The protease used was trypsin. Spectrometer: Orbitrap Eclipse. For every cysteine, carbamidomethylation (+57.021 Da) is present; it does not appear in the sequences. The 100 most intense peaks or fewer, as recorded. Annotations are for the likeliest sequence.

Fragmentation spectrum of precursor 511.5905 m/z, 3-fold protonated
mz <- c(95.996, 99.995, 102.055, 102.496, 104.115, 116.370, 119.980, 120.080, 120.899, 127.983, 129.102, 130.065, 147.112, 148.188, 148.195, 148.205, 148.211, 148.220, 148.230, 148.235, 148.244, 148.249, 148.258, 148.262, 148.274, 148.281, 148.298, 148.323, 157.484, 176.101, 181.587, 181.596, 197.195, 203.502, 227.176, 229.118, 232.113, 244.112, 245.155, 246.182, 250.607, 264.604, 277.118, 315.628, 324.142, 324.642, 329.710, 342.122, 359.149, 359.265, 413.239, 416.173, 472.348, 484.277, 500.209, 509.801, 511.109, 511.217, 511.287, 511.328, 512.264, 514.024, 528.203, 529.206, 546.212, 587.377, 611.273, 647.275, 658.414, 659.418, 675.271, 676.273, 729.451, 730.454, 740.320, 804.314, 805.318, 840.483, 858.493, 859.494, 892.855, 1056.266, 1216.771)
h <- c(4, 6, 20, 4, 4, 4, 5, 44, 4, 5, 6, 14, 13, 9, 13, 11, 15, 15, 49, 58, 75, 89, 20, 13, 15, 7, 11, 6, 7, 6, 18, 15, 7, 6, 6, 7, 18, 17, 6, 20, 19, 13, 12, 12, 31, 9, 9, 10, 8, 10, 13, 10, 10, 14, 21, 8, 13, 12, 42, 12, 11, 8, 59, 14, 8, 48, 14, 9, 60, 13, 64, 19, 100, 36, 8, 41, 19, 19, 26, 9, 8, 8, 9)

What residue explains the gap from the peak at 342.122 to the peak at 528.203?
Gap 186.081: tryptophan (W), residue mass 186.079.

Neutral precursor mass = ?
1531.750 Da [(m/z − 1.00728) × 3].

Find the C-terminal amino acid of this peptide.
Lysine, written K.

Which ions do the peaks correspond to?
729.451 (y(7)); 675.271 (b(5)); 658.414 (y(6)); 528.203 (b(4)); 587.377 (y(5)); 120.080 (immonium F); 804.314 (b(6)); 730.454 (y(7) isotope); 858.493 (y(8)); 500.209 (a(4)); 246.182 (y(2)); 102.055 (immonium E); 805.318 (b(6) isotope); 840.483 (y(8)-H2O); 676.273 (b(5) isotope); 611.273 (b(5)-CH4SO); 529.206 (b(4) isotope); 264.604 (b(4)^2+); 147.112 (y(1)); 659.418 (y(6) isotope); 413.239 (int(ADLI)); 277.118 (int(FE)); 342.122 (b(3)); 472.348 (y(4)); 359.265 (y(3)); 859.494 (y(8) isotope); 329.710 (y(6)^2+); 647.275 (a(5)); 740.320 (b(6)-CH4SO); 229.118 (int(DL)); 129.102 (y(1)-H2O); 227.176 (int(LI))

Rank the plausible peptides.
* HM[+15.9949]GWFEAADLIVK | confident

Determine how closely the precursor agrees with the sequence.
Theoretical m/z 511.5904; mass error +0.2 ppm.

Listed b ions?
b3, b4, b5 and b6.